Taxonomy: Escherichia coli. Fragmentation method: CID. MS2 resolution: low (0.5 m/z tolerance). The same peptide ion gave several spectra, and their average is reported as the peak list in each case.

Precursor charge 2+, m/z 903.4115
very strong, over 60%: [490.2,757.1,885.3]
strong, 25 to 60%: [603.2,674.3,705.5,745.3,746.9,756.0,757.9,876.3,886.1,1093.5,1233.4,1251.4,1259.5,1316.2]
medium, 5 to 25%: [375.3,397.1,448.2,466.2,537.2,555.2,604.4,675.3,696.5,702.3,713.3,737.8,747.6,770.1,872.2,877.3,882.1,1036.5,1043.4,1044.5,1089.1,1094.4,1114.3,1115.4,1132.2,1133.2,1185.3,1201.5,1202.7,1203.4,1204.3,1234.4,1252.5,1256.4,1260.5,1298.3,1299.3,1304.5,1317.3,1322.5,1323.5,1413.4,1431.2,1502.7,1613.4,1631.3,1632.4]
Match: Q(-17.03)AITSAGTGC(+57.02)MAALDAER, 0.99
PTMs: cyclisation to pyroglutamate on Q1 and carbamidomethylation on C10; Calculated mass: 1804.8084 Da; Intensity explained: 48%; Species: Escherichia coli; Order taken from the database: Q1-I3, G7-T8, E17-R18
Peak labels: 490.2: y4, 674.3: y6, 1251.4: y12, 603.2: y5, 756.0: y15^2, 705.5: y14^2, 1093.5: y10, 876.3: y8, 745.3: y7, 537.2: b6-18, 375.3: y3, 1203.4: b13, 397.1: b4, 1252.5: y12 iso1, 1413.4: b15-18, 1132.2: b12, 1114.3: b12-18, 1185.3: b13-18, 1036.5: y9, 877.3: y8 iso1, 1304.5: y13-18, 1094.4: y10 iso1, 1322.5: y13, 555.2: b6, 713.3: b8, 466.2: b5-18, 675.3: y6 iso1, 1204.3: b13 iso1, 1115.4: b12-18 iso1, 1043.4: b11-18, 1502.7: b16, 1323.5: y13 iso1, 1133.2: b12 iso1, 770.1: b9